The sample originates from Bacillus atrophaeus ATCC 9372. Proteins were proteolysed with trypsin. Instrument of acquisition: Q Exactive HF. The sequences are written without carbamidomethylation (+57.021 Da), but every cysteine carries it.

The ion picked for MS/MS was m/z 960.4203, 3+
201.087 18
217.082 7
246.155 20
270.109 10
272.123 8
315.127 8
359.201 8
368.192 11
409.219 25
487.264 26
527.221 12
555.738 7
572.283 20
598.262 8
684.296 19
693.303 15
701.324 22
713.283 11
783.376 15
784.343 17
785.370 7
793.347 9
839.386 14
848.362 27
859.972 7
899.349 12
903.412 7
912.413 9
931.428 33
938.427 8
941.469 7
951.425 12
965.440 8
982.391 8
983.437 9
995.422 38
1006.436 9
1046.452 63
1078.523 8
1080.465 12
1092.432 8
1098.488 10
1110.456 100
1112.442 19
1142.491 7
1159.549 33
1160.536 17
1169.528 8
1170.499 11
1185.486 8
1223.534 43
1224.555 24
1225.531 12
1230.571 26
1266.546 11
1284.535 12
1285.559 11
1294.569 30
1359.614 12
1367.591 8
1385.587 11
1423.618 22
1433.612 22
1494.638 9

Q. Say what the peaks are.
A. 246.155 is y2; 409.219 is y3; 572.283 is y4; 701.324 is y5; 848.362 is y6; 995.422 is y7; 1110.456 is y8; 555.738 is y8++; 1223.534 is y9; 1294.569 is y10; 1423.618 is y11; 1494.638 is y12; 201.087 is b2; 783.376 is b7; 912.413 is b8; 1098.488 is b10; 1169.528 is b11; 1284.535 is b12; 1385.587 is b13; 693.303 is b13++; 793.347 is b15++; 684.296 is y5-NH3; 931.428 is y7-CH4SO; 1046.452 is y8-CH4SO; 1092.432 is y8-H2O; 1230.571 is y10-CH4SO; 1359.614 is y11-CH4SO; 368.192 is b4-H2O; 965.440 is b9-H2O; 1080.465 is b10-H2O; 1266.546 is b12-H2O; 1367.591 is b13-H2O; 784.343 is b15-H2O++; 217.082 is int DT; 272.123 is int AEA; 315.127 is int NEA; 527.221 is int PWNE; 598.262 is int PWNEA; 713.283 is int PWNEAD

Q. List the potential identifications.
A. EAGKPWNEADADTAEAIDFM(ox)EYYAR, very strong, 99%

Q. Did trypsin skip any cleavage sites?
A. Missed cleavages: none.

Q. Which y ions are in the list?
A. y2, y3, y4, y5, y6, y7, y8, y9, y10, y11 and y12.

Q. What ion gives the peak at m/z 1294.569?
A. m/z 1294.569 is assigned as y10, that is, the last 10 residues (AIDFMEYYAR), charge 1+.